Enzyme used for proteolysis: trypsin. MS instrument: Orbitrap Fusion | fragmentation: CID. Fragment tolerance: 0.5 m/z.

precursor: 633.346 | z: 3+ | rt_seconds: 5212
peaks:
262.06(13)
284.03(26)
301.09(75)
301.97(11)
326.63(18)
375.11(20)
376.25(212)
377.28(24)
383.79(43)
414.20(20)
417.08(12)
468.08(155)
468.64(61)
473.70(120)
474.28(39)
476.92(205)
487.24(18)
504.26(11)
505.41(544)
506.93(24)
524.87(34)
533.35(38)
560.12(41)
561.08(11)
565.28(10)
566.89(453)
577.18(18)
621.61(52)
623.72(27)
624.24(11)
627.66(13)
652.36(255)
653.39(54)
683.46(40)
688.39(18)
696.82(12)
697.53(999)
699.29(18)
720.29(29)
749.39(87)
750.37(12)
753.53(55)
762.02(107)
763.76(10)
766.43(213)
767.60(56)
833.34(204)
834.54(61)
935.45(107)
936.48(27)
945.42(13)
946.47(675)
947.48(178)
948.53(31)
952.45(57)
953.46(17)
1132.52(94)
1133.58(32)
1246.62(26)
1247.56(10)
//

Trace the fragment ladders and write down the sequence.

The precursor sits at m/z 633.346 with charge 3+, so the neutral mass is 1897.016 Da.

The y series goes from the C-terminus, and its starting value is water plus a proton (19.018):
y1 376.25: +357.23 = K(+229.16)
y2 505.41: +129.16 = E
y3 652.36: +146.95 = F
y4 766.43: +114.07 = N
y5 952.45: +186.02 = W
Subtract the last y ion from the whole peptide (MH+): 945.57 = a gap, left open

From the N-terminus, the b series, with one proton (1.007) as its origin:
b ion 720.29: +719.28 = a gap, left open
b ion 833.34: +113.05 = L/I
b ion 946.47: +113.13 = L/I
b ion 1132.52: +186.05 = W
b ion 1246.62: +114.10 = N
From the final b ion to the full peptide (MH+, water subtracted): 633.39 = a gap, left open

From these steps alone: [719.28 Da]LLWNFEK(tmt). Any L could be I.

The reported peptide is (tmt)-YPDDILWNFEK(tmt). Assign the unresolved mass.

- (tmt)-YPDD: calculated 719.333, observed 719.28
Peptide mass: 1897.003 Da (calculated).

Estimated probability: 99%
Ion assignments: 376.25 (y1), 505.41 (y2), 652.36 (y3), 766.43 (y4), 383.79 (y4²⁺), 952.45 (y5), 476.92 (y5²⁺), 533.35 (y6²⁺), 720.29 (b4), 833.34 (b5), 946.47 (b6), 473.70 (b6²⁺), 1132.52 (b7), 566.89 (b7²⁺), 1246.62 (b8), 623.72 (b8²⁺), 697.53 (b9²⁺), 762.02 (b10²⁺), 749.39 (y4-NH3), 935.45 (y5-NH3), 468.08 (y5-H2O²⁺ or y5-NH3²⁺), 377.28 (y1 isotope), 653.39 (y3 isotope), 750.37 (y4-NH3 isotope), 767.60 (y4 isotope), 834.54 (b5 isotope), 936.48 (y5-NH3 isotope), 947.48 (b6 isotope), 953.46 (y5 isotope), 1133.58 (b7 isotope), 1247.56 (b8 isotope)